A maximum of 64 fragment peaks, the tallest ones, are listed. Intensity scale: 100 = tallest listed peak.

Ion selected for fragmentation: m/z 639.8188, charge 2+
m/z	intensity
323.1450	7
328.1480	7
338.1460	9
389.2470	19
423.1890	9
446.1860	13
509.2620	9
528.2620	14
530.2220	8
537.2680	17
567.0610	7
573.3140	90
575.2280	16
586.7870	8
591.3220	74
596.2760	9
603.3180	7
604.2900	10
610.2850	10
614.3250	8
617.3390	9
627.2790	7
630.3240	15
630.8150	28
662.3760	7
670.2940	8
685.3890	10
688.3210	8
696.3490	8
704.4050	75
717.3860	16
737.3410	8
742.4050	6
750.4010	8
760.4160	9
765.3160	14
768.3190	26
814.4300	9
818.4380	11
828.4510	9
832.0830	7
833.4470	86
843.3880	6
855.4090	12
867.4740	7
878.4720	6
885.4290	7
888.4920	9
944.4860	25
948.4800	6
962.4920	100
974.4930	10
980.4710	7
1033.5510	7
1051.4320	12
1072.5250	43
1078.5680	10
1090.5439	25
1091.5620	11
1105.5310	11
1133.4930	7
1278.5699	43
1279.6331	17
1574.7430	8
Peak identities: 389.2470 -> y3 +TLR, 591.3220 -> y4 +W(+15.99), 704.4050 -> y5 +I, 833.4470 -> y6 +E, 962.4920 -> y7 +E, 1090.5439 -> y8 +Q, 446.1860 -> b4, 575.2280 -> b5 +E, 573.3140 -> y4-H2O, 944.4860 -> y7-H2O, 537.2680 -> y8-NH3²⁺, 630.8150 -> precursor-H2O²⁺
Match: STQEEIW(+15.99)TLR
Est. probability: 0.90
Calculated mass: 1277.6252 Da
Precursor mass error: -1.7 ppm
Matched intensity: 51%
Cleavages seen: 6 of 9
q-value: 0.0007
From protein: Periplakin (PPL, O60437)
Position in protein: 915-924
Precursor neutral mass: 1277.623 Da
Residues whose order the peaks leave open: S1-T2, T8-R10

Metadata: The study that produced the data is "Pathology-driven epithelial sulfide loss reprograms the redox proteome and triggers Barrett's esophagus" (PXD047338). The sample under study is from Homo sapiens. Protein cleavage by trypsin. Instrument for these spectra: timsTOF Pro 2.